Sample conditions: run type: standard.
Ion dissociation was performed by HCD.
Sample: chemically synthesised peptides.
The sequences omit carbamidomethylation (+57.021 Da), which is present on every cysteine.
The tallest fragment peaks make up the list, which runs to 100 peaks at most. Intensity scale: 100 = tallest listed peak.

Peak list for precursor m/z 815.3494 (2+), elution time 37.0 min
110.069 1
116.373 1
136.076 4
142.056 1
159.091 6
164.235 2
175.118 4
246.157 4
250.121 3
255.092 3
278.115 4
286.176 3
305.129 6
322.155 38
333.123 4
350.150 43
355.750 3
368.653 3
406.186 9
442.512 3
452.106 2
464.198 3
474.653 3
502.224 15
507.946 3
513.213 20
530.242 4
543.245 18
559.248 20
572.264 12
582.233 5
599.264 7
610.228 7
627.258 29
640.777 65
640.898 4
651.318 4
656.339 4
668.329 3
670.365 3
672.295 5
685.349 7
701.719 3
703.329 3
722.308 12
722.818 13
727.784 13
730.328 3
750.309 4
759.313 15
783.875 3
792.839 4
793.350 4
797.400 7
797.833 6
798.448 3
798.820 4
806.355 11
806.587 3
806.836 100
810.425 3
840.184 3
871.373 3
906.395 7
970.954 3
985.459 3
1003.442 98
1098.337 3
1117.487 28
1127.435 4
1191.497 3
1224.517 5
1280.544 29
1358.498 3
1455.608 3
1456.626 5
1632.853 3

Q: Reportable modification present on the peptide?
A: Modifications to report: none.

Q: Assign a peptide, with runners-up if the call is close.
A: WYYNPFSEHCAR [99%]

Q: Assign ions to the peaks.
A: 175.118 y1, 246.157 y2, 406.186 y3, 543.245 y4, 672.295 y5, 759.313 y6, 906.395 y7, 1003.442 y8, 502.224 y8 2+, 1117.487 y9, 559.248 y9 2+, 1280.544 y10, 640.777 y10 2+, 722.308 y11 2+, 350.150 b2, 513.213 b3, 627.258 b4, 871.373 b6, 1224.517 b9, 610.228 b4-NH3, 322.155 a2, 599.264 a4, 806.355 parent-H2O 2+, 806.836 parent-NH3 2+, 250.121 YN-CO internal, 278.115 YN internal, 110.069 imm(H), 136.076 imm(Y), 159.091 imm(W)

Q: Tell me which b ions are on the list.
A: b2, b3, b4, b6 and b9.